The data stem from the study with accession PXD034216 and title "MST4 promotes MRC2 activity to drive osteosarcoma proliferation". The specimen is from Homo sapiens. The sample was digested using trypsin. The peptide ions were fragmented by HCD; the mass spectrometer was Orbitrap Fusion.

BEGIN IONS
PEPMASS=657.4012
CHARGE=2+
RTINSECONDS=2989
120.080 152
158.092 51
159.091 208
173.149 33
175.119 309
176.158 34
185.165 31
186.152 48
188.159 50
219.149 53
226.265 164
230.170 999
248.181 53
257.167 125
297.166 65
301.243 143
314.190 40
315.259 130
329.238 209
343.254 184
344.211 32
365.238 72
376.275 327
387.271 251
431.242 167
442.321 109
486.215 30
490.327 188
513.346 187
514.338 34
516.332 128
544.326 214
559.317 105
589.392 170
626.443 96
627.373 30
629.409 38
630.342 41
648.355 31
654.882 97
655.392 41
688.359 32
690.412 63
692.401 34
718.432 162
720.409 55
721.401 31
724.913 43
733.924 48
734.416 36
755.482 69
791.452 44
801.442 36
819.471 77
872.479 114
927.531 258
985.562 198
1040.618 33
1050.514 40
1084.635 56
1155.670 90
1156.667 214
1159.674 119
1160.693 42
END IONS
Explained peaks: 175.119 -> y_1 +R; 387.271 -> y_3 +IV; 559.317 -> y_5 +GD; 688.359 -> y_6 +E; 801.442 -> y_7 +L; 872.479 -> y_8 +A; 985.562 -> y_9 +I; 329.238 -> b_1 +[TMT6plex]-V; 442.321 -> b_2 +I; 626.443 -> b_4 +AL; 755.482 -> b_5 +E; 927.531 -> b_7 +GD; 1040.618 -> b_8 +I; 158.092 -> y_1-NH3; 301.243 -> a_1; 230.170 -> tag ion
Proposed peptide: [TMT6plex]-VIALEGDIVR
Reliability: 99%
Modifications: a TMT 6/10/11-plex tag on the N-terminus | Mass error: -3.0 ppm | Matched intensity: 41% | Cleavages seen: 8 of 9 | Species: Homo sapiens | Order taken from the database: G6-D7